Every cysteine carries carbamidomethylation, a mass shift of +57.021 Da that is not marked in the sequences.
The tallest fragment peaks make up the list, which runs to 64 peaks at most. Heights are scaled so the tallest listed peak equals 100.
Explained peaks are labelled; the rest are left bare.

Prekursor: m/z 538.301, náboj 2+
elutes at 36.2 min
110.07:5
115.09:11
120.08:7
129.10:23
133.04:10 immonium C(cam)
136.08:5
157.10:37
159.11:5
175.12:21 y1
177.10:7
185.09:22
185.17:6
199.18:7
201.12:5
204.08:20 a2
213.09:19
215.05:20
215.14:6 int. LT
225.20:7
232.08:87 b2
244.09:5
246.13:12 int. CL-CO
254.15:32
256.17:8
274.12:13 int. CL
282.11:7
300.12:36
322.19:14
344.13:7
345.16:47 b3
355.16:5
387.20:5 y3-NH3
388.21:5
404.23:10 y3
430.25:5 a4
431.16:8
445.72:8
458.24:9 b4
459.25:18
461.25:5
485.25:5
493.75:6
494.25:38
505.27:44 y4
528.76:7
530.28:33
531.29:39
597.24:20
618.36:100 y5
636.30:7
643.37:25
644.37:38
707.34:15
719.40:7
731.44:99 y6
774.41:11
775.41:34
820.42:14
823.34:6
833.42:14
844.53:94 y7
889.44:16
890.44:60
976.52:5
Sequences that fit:
* ACLILTTQR (confidence 0.99)
Calculated mass: 1074.5856 Da
Bond coverage: 6 of 8
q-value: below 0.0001
Protein match: Serine/threonine-protein kinase mTOR (Mtor, Q9JLN9)
Protein positions: 215-223
Protein's organism: Mus musculus
Residues whose order the peaks leave open: A1-C2, T7-Q8
Likely interfering peptide: SPDMLAHFR, charge 2, m/z 537.26; its peaks: b2 185.09; b3 300.12; y2 322.19; b4 431.16; y3 459.25; y4 530.28; y5 643.37; y6 774.41; y7 889.44

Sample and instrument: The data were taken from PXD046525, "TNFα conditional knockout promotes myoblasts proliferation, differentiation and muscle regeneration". The specimen is from Mus musculus. The sample: material: primary myoblasts; genotype: floxed control (Tnf flox); time: 2 days differentiation; extract: cytoplasmic protein fraction. The digestion used trypsin. Tandem mass spectra were obtained on Orbitrap Exploris 480 by means of HCD fragmentation.